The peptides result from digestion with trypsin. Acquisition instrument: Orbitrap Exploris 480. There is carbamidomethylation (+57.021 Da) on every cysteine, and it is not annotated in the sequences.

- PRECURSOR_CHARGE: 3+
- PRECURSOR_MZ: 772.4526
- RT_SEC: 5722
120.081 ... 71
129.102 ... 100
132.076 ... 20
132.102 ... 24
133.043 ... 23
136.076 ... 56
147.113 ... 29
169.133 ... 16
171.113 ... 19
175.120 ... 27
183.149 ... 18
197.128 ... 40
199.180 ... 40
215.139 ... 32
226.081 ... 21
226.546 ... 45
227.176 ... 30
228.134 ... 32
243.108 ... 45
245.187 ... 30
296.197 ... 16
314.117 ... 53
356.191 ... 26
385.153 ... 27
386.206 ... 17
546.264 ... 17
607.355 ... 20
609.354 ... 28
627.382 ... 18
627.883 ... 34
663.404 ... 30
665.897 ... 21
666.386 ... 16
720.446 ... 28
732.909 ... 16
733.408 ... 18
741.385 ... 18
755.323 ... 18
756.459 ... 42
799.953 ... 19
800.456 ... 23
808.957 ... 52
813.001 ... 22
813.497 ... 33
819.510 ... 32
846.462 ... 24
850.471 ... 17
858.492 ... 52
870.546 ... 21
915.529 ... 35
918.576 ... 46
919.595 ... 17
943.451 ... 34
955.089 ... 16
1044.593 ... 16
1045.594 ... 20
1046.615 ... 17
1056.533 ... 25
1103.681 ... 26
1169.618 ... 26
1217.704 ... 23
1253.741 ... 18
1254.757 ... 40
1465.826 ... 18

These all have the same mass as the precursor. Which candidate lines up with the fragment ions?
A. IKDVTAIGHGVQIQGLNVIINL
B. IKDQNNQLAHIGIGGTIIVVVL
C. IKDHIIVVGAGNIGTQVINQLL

The answer is C, IKDHIIVVGAGNIGTQVINQLL. How many b and y ions match? 1 for A, 1 for B and 11 for C.

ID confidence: 99%
Fragment ions: 132.102 [y1], 227.176 [y2-H2O], 228.134 [int(VGA)], 243.108 [int(AGN)], 245.187 [y2], 356.191 [int(INQ)], 386.206 [int(NIGT)], 607.355 [b5], 609.354 [b12 2+], 665.897 [b13 2+], 720.446 [b6], 799.953 [b16-H2O 2+], 800.456 [b16-NH3 2+], 808.957 [b16 2+], 819.510 [b7], 858.492 [b17 2+], 918.576 [b8], 1217.704 [b12]